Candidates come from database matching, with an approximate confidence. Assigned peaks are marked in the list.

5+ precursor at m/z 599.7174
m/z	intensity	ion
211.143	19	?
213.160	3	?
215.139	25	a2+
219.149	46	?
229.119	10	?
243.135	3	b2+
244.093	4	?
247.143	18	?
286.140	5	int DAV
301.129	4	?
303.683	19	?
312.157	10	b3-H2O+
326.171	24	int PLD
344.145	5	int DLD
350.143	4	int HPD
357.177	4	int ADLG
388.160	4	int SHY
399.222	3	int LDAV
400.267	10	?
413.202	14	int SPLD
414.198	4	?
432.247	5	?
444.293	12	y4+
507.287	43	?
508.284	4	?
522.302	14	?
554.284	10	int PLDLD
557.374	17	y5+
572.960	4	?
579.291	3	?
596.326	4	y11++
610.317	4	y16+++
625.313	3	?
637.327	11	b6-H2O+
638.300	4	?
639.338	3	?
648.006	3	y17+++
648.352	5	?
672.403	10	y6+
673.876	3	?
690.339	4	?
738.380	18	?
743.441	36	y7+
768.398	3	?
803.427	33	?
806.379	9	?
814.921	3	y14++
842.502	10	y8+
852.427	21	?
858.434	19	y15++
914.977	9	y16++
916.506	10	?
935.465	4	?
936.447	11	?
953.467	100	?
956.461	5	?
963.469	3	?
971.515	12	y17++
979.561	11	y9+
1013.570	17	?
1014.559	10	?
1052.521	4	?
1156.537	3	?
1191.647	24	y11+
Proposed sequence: EISPLDLDAVIISHYHPDHVADLGVLR
Probability: 90%
Modified residues: none; Formula: C135H212N36O41; Calculated mass: 2993.5611 Da; Explained intensity: 38%; Protein: MBL fold metallo-hydrolase (IGS65_006335, A0AAX1K0V8); Taxon: Streptococcus mutans; Precursor neutral mass: 2993.551 Da; Residues the ladder does not order: E1-I2, S3-V10, H14-H16, P17-D18, G24-R27

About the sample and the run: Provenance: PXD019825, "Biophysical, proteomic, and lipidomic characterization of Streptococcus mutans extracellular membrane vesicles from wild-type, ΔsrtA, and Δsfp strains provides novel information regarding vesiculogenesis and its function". The origin of the sample is Streptococcus mutans serotype C. Conditions of this sample: material: cytoplasmic membrane; medium: Terleckyj defined medium; genotype: wild type. Proteolysis: trypsin. Data were collected on Q Exactive HF.